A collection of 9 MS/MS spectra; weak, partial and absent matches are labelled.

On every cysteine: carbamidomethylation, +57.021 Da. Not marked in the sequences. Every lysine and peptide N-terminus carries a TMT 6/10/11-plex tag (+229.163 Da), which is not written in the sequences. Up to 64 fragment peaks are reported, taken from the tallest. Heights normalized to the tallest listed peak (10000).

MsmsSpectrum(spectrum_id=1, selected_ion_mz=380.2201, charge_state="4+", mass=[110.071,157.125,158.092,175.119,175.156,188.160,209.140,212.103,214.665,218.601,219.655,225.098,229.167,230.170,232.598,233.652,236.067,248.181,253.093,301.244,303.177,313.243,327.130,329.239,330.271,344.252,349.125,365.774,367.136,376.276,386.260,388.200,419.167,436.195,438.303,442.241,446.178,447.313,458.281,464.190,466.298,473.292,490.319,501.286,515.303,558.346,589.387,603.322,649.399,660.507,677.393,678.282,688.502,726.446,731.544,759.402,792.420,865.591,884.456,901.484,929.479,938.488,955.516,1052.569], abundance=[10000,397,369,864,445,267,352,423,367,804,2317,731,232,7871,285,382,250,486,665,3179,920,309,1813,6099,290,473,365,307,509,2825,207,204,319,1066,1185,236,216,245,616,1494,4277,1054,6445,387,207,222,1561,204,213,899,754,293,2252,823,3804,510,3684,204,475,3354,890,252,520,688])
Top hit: not identified

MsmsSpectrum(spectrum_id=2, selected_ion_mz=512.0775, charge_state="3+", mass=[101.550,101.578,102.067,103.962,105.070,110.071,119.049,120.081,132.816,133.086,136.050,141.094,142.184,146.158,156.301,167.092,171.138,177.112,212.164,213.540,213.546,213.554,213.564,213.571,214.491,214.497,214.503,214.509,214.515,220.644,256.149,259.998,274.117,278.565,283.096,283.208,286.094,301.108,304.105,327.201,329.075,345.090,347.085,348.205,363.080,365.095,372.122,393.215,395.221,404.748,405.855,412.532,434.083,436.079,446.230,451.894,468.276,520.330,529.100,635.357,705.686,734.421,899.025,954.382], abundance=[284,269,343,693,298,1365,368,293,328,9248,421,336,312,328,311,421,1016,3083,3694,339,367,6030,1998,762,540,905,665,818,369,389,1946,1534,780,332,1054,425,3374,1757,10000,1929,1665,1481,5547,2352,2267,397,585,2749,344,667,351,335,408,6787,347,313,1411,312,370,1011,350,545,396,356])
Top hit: no reliable match

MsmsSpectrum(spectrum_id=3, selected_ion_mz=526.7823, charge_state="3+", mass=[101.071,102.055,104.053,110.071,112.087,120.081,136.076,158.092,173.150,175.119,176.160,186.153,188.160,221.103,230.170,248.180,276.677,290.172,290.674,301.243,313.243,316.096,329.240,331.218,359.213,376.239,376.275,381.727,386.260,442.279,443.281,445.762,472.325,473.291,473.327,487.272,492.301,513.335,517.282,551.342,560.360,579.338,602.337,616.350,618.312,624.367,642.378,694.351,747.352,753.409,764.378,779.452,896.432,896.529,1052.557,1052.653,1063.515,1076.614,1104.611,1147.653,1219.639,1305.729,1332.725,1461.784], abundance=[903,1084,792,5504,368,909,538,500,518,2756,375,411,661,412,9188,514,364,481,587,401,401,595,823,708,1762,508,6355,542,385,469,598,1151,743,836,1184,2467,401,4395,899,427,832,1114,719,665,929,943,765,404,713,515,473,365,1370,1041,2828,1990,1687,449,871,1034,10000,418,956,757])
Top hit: no confident match

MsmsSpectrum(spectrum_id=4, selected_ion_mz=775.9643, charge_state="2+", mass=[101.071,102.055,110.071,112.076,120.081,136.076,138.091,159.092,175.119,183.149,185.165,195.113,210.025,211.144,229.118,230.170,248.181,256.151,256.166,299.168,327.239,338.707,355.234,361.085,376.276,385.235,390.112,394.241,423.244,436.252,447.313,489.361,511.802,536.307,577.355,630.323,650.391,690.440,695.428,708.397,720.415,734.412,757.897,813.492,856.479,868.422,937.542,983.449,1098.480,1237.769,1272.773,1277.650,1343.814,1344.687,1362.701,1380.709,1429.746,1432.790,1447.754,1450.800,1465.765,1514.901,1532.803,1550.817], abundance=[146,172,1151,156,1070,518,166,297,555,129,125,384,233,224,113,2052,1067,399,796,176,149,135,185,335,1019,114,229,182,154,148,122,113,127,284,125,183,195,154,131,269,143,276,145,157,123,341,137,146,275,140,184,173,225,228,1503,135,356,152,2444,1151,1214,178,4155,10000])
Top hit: unidentified

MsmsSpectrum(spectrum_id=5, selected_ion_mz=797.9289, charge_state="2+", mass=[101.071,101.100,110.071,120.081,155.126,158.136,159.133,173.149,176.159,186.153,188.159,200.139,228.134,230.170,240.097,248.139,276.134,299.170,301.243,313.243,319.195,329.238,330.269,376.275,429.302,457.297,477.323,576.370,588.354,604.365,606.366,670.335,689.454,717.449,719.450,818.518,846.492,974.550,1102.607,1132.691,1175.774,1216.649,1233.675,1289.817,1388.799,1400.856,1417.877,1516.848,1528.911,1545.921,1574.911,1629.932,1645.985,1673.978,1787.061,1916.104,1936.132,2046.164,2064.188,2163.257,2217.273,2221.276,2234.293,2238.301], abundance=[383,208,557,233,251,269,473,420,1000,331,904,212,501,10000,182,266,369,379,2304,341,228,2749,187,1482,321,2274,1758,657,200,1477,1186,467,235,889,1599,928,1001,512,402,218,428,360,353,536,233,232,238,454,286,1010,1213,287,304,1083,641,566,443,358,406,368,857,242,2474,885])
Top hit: no reliable match

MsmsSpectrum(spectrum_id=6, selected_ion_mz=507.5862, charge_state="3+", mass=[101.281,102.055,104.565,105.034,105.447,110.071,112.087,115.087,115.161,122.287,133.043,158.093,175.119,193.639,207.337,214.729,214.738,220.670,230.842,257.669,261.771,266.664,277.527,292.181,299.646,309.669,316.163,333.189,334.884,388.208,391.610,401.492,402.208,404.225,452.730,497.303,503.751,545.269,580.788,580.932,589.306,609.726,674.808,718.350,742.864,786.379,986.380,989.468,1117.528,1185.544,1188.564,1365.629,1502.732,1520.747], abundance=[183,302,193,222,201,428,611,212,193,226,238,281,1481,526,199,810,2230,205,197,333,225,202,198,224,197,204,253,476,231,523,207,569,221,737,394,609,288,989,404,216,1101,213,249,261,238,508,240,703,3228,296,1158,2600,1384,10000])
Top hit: RQCEEGQAASR
Conf.: near certain, 98%
Could also be: none close
Marked peaks: E immonium at 102.055 | R-NH3 immonium at 112.087 | C(cam) immonium at 133.043 | y1-NH3 at 158.093 | y1 at 175.119 | b1^2+ at 193.639 | b2^2+ at 257.669 | y3-NH3 at 316.163 | y3 at 333.189 | b4^2+ at 402.208 | y4 at 404.225 | b2-NH3 at 497.303 | y6 at 589.306 | y7 at 718.350 | b4-NH3 at 786.379 | b6 at 989.468 | b7 at 1117.528 | b8 at 1188.564 | precursor at 1520.747

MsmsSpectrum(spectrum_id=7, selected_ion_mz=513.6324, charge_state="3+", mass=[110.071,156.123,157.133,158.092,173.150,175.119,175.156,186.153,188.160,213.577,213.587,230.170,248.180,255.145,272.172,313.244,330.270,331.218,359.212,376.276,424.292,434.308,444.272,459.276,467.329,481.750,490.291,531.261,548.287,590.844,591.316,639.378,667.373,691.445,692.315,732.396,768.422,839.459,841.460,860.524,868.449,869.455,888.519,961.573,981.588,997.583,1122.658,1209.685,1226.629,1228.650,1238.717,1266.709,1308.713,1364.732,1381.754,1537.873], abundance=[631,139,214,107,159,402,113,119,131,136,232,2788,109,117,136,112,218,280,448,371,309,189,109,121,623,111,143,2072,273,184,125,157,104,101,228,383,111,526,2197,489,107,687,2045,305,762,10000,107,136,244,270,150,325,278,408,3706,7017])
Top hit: not identified

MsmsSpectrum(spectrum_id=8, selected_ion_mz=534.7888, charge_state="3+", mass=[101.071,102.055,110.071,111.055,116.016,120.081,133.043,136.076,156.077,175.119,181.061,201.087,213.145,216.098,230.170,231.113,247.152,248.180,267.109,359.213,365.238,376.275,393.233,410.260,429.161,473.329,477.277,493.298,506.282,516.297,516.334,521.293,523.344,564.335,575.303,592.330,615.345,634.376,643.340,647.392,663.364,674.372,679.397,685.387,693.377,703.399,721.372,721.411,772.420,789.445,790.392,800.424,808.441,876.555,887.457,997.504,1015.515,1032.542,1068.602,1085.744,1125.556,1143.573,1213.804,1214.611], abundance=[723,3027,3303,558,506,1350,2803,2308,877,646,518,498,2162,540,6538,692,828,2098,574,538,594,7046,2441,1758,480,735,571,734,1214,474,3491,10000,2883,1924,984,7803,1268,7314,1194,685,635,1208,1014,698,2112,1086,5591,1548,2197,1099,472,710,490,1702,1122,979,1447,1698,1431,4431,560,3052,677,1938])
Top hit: unidentified

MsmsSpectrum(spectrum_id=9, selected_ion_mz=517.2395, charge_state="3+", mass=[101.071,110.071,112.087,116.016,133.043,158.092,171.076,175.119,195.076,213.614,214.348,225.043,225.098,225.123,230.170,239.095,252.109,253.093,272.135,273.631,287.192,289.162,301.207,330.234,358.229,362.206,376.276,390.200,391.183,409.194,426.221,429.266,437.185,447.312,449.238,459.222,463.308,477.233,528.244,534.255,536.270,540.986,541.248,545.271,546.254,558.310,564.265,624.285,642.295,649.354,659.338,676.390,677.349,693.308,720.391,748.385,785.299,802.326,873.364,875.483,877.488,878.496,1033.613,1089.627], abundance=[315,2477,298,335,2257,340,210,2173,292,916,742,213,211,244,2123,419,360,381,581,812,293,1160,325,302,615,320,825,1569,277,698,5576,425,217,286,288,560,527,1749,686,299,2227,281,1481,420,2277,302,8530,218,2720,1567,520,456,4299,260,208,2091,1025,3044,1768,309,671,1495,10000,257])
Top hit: not identified

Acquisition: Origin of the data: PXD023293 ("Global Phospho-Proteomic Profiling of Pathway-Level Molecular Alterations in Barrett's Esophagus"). Species sampled: Homo sapiens. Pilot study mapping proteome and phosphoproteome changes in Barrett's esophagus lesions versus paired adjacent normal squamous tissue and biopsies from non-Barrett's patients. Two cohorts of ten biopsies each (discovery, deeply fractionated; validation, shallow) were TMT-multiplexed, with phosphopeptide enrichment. Enzymatic digestion was performed using trypsin. Mass spectrometer: Q Exactive HF-X. Fragment peaks have been charge-reduced to 1+ wherever their charge could be determined.